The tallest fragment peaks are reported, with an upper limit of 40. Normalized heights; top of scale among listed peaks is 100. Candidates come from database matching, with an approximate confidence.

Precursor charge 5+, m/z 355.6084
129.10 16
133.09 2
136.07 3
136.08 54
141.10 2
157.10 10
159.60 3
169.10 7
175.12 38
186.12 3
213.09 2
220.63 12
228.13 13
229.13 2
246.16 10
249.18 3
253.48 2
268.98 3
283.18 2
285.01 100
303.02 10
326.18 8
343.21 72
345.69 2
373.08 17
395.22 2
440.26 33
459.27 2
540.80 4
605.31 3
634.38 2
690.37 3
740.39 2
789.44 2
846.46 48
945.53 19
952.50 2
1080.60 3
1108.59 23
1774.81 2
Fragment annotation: {"y1": 175.12, "y2": 246.16, "y3": 343.21, "y4": 440.26, "y4²⁺": 220.63, "b2": 157.10, "b3": 228.13, "b6": 634.38, "b8": 846.46, "b9": 945.53, "b10": 1108.59, "y2-NH3": 229.13, "y3-NH3": 326.18, "a2": 129.10, "a10": 1080.60, "internal PA-CO": 141.10, "internal PA": 169.10, "internal PD": 213.09, "imm(Y)": 136.08}
Rank 1: GVALHRPDVYLLPPAR
How sure: 99%
Modified residues: none; Precursor error: +0.4 ppm; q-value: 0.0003; Observed mass: 1773.006 Da

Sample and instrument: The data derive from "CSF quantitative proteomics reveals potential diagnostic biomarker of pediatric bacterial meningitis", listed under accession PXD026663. The sample was taken from Homo sapiens. Conditions of this sample: material: cerebrospinal fluid. Proteins were proteolysed with trypsin. Which instrument? Q Exactive. Processing: isotope clusters collapsed and converted to charge 1; other peaks left as measured.